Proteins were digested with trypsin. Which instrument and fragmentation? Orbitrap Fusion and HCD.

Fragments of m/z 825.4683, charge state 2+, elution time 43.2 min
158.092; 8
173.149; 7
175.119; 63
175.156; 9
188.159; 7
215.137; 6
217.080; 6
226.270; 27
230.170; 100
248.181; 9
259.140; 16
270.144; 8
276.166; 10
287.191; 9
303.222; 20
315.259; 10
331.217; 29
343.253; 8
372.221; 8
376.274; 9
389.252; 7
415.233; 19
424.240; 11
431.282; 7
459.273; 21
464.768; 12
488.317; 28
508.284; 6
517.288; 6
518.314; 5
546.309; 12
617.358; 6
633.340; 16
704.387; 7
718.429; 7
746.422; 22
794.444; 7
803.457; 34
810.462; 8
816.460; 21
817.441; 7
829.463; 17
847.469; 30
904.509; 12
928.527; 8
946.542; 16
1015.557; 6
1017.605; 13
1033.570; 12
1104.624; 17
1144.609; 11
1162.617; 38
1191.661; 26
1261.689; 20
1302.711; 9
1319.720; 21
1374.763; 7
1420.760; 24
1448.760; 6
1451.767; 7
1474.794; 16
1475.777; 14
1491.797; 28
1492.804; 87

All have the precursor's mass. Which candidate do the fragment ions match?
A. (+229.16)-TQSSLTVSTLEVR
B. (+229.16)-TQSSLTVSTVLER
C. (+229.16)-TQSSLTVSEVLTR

Pick C, (+229.16)-TQSSLTVSEVLTR. Matched b and y fragment ions: 17 for A, 17 for B and 23 for C.

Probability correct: 0.99
Ions assigned: whole tag at 230.170, y1 at 175.119, b9 at 1162.617, y7 at 803.457, b6 at 847.469, b1 at 331.217, y4 at 488.317, y11 at 1191.661, b5 at 746.422, b2 at 459.273, p-H2O^2 at 816.460, y12 at 1319.720, a1 at 303.222, b10 at 1261.689, y10 at 1104.624, b6-H2O at 829.463, b4 at 633.340, b7 at 946.542, y2-NH3 at 259.140, y9 at 1017.605, b8 at 1033.570, b3 at 546.309, y8 at 904.509, b9-H2O at 1144.609, y2 at 276.166, y3-NH3 at 372.221, b7-H2O at 928.527, y1-NH3 at 158.092, y6 at 704.387, a5 at 718.429, b11 at 1374.763, y3 at 389.252, a2 at 431.282, int(SE) at 217.080, int(LT) at 215.137, b8-H2O at 1015.557, y5 at 617.358, a3 at 518.314